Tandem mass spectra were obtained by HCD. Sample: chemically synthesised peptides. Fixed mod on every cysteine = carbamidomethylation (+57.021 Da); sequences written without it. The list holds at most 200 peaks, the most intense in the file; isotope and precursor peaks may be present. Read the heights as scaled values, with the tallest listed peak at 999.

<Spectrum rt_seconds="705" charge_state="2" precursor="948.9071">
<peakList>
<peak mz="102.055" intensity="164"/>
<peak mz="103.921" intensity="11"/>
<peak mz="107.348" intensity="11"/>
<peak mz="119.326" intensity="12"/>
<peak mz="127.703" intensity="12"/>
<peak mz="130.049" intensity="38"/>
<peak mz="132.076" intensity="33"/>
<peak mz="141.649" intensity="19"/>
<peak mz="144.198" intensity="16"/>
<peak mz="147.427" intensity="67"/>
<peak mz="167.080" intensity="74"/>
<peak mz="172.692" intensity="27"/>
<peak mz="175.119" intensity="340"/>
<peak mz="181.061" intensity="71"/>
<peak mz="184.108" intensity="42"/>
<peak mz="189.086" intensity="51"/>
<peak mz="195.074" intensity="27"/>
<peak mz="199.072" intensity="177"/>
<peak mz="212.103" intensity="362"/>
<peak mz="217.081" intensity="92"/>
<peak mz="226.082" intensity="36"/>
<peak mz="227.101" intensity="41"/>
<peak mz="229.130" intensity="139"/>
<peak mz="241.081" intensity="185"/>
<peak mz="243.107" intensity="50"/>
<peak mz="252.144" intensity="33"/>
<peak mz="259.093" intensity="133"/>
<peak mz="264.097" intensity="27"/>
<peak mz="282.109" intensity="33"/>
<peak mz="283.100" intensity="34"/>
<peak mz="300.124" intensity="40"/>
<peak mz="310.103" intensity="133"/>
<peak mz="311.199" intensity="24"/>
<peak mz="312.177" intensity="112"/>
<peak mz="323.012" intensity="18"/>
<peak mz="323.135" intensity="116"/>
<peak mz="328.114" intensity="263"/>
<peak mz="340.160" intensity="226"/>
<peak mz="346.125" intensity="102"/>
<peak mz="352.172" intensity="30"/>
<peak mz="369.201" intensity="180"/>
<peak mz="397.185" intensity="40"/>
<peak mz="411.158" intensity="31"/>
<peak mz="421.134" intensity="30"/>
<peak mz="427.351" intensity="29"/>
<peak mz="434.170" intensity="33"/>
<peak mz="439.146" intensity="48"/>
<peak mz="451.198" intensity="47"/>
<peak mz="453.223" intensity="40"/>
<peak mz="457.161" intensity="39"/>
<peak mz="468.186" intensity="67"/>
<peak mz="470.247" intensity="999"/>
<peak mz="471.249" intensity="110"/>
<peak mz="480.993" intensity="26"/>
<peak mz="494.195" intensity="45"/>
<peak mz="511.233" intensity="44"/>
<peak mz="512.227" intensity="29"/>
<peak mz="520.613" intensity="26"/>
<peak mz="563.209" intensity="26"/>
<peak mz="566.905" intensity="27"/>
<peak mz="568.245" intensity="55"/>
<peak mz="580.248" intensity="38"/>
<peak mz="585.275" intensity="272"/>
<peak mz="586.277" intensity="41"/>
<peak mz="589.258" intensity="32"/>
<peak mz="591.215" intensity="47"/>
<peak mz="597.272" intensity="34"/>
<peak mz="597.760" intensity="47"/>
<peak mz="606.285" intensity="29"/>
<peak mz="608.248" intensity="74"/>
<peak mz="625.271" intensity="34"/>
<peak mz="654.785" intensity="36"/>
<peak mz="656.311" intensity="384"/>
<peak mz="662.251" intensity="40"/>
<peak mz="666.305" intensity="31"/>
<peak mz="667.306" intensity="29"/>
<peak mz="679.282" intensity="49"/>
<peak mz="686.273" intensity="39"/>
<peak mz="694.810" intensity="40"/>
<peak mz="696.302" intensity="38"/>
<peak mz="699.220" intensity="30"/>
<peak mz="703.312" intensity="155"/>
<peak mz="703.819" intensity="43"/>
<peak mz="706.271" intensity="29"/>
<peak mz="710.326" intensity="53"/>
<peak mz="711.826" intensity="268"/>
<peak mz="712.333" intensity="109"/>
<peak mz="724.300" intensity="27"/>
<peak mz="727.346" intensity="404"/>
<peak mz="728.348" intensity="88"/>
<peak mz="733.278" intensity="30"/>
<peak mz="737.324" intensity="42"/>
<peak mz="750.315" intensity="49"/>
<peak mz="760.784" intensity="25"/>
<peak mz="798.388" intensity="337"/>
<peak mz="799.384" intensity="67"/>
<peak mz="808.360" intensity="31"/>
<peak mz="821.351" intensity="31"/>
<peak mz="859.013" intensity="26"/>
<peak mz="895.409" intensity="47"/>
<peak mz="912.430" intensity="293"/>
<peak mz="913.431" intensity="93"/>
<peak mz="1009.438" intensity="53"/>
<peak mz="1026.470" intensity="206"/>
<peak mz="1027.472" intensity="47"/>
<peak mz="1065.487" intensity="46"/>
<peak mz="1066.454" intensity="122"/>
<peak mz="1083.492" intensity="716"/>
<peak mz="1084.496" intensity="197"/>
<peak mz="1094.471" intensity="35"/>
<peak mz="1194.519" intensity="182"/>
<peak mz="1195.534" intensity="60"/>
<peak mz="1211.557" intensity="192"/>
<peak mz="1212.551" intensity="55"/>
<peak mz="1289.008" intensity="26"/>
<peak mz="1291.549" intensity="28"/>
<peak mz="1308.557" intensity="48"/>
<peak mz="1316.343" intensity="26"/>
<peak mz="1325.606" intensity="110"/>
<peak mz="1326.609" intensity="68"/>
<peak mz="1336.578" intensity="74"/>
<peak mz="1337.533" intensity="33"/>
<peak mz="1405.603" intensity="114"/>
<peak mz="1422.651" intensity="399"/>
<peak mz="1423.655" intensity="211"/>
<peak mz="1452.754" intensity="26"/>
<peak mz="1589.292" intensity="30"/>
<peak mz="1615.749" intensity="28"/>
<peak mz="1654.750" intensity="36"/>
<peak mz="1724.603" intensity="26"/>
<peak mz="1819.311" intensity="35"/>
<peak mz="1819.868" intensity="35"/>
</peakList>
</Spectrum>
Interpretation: ESEEPNQGNNAAADTGHR - 0.99
Formula: C73H113N27O33
Monoisotopic mass: 1895.7994 Da
Precursor error: +0.1 ppm
Bonds covered: 16 of 17
Precursor neutral mass: 1895.800 Da
Order not fixed by the main ion series: E1-S2
Identified fragments: 175.119 [y1]; 312.177 [y2]; 369.201 [y3]; 470.247 [y4]; 585.275 [y5]; 656.311 [y6]; 727.346 [y7]; 798.388 [y8]; 912.430 [y9]; 1026.470 [y10]; 1083.492 [y11]; 1211.557 [y12]; 606.285 [y12++]; 1325.606 [y13]; 1422.651 [y14]; 711.826 [y14++]; 217.081 [b2]; 346.125 [b3]; 686.273 [b6]; 352.172 [y3-NH3]; 453.223 [y4-NH3]; 568.245 [y5-NH3]; 710.326 [y7-NH3]; 895.409 [y9-NH3]; 1009.438 [y10-NH3]; 1065.487 [y11-H2O]; 1066.454 [y11-NH3]; 1194.519 [y12-NH3]; 597.272 [y12-H2O++]; 597.760 [y12-NH3++]; 1308.557 [y13-NH3]; 654.785 [y13-NH3++]; 1405.603 [y14-NH3]; 703.312 [y14-NH3++]; 199.072 [b2-H2O]; 328.114 [b3-H2O]; 457.161 [b4-H2O]; 102.055 [a1]; 189.086 [a2]; 184.108 [PN-CO internal]; 212.103 [PN internal]; 227.101 [EP internal]; 241.081 [EE-H2O internal]; 243.107 [NQ internal]; 259.093 [EE internal]; 340.160 [PNQ internal]; 397.185 [PNQG internal]; 625.271 [PNQGNN internal]; 471.249 [y4 iso1]; 586.277 [y5 iso1]; 703.819 [y14-NH3++ iso1]; 712.333 [y14++ iso1]; 728.348 [y7 iso1]; 913.431 [y9 iso1]; 1027.472 [y10 iso1]; 1084.496 [y11 iso1]; 1212.551 [y12 iso1]; 1326.609 [y13 iso1]; 1423.655 [y14 iso1]